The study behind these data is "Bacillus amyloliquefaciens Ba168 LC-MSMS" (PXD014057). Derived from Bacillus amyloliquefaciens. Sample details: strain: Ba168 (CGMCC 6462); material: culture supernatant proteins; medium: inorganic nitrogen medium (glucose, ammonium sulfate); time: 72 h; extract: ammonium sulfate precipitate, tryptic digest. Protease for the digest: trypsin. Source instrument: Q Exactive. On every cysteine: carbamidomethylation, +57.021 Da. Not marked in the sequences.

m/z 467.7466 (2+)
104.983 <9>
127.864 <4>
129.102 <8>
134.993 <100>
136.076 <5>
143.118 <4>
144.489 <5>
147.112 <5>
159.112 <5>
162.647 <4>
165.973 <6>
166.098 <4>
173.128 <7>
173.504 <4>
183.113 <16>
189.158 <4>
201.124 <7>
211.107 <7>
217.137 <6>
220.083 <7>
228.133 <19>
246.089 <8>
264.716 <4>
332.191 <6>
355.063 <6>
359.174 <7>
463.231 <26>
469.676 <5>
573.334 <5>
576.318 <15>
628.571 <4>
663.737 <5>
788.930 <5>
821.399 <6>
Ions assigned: 147.11 y1 | 332.19 y3 | 463.23 y4 | 576.32 y5 | 821.40 y7 | 228.13 b2 | 359.17 b3 | 129.10 y1-18 | 201.12 y2-17 | 211.11 b2-17
Leading candidate: LNMIMNAK
Match probability: 0.99
Modified residues: none | Elemental formula: C39H71N11O11S2 | Calculated monoisotopic mass: 933.4776 Da | Precursor error: +1.1 ppm | Share of listed intensity explained: 31% | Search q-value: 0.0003 | Protein: Biotin synthase (bioB, Q70JZ1) | Organism: Bacillus amyloliquefaciens | Observed mass: 933.479 Da | Order not shown by the fragments: N6-A7